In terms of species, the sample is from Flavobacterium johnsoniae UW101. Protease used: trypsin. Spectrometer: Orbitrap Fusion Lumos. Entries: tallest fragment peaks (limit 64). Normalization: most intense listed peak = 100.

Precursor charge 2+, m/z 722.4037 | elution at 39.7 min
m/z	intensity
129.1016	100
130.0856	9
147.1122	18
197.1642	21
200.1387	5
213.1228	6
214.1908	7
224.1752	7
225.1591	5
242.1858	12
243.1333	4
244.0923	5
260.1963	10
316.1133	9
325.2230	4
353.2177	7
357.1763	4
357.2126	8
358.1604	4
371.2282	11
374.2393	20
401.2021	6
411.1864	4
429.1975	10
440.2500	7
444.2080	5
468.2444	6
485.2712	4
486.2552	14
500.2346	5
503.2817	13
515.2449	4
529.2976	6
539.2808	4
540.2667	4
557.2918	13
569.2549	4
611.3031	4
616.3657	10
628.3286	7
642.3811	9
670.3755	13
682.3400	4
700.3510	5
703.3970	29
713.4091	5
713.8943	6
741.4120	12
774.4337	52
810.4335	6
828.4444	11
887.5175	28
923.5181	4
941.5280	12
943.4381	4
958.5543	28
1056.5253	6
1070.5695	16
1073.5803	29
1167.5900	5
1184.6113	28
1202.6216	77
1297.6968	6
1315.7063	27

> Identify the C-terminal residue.
K, lysine.

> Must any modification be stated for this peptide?
Nope.

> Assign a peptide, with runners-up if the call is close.
- KIEDAIASLENIK | 0.99

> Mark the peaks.
y1-H2O 129.1016
y1-NH3 130.0856
y1 147.1122
a2 214.1908
b2-H2O 224.1752
b2-NH3 225.1591
b2 242.1858
internal IE 243.1333
internal EN 244.0923
y2 260.1963
internal EDA 316.1133
b3-H2O 353.2177
internal LEN 357.1763
y3-NH3 357.2126
internal IED 358.1604
b3 371.2282
y3 374.2393
internal ASLE 401.2021
internal IEDA 429.1975
internal SLEN 444.2080
b4-H2O 468.2444
y4-H2O 485.2712
b4 486.2552
y4 503.2817
a5 529.2976
b5-H2O 539.2808
b5-NH3 540.2667
b5 557.2918
y5 616.3657
a6 642.3811
b6 670.3755
y6 703.3970
prec-NH3^2 713.8943
b7 741.4120
y7 774.4337
b8-H2O 810.4335
b8 828.4444
y8 887.5175
b9-H2O 923.5181
b9 941.5280
y9 958.5543
b10 1070.5695
y10 1073.5803
b11-NH3 1167.5900
b11 1184.6113
y11 1202.6216
b12 1297.6968
y12 1315.7063

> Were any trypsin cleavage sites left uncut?
1; cleavage was missed after K1.